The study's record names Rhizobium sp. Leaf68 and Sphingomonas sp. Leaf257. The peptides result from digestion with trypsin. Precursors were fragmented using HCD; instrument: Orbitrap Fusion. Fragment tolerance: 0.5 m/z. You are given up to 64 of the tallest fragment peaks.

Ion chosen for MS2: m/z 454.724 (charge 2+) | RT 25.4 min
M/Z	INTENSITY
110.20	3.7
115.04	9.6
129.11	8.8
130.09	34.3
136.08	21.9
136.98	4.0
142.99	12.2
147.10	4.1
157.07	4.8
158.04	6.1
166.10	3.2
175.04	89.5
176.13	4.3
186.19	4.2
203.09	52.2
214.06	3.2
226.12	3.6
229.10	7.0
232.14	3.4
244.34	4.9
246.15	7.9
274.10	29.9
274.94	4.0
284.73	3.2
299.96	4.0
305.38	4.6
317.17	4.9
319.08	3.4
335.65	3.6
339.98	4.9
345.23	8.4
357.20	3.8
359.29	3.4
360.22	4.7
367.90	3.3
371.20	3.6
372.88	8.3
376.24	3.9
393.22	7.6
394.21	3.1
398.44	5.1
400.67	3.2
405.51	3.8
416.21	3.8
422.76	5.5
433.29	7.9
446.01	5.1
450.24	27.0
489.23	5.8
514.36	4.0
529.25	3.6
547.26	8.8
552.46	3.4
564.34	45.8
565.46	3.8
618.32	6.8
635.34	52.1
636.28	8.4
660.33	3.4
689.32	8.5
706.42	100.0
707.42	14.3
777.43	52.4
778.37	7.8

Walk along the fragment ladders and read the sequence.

Precursor m/z = 454.724, charge = 2+, neutral mass = 907.433 Da.

y series, C-terminal end first, starting from the mass of water plus a proton (19.018):
y 393.22: +374.20 = a stretch of undetermined residues
y 450.24: +57.02 = G
y 564.34: +114.10 = N
y 635.34: +71.00 = A
y 706.42: +71.08 = A
y 777.43: +71.01 = A
Gap from the last y ion to MH+: 131.01 = M

Series: b; read from: N-terminus; start: a proton (1.007):
b2 203.09: +202.08 = maybe A + M, or D + S, or T + T; order not shown
b3 274.10: +71.01 = A
b4 345.23: +71.13 = A

From these steps alone: MAAANG<374.20>.

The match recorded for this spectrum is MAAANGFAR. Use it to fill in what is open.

The gap of 374.20 is FAR, calculated 374.207.
The whole peptide comes to 907.433 Da, against 907.433 measured.

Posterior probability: 99%
Fragment matches: y1-H2O (157.07) | y1 or a2 (175.04) | b2 (203.09) | y2-NH3 (229.10) | b3 (274.10) | a4 (317.17) | b4 (345.23) | y3-NH3 (376.24) | y3 (393.22) | y4-NH3 (433.29) | y4 (450.24) | y5-NH3 (547.26) | y5 (564.34) | y5 isotope (565.46) | y6-NH3 (618.32) | y6 (635.34) | y6 isotope (636.28) | y7-NH3 (689.32) | y7 (706.42) | y7 isotope (707.42) | y8 (777.43) | y8 isotope (778.37)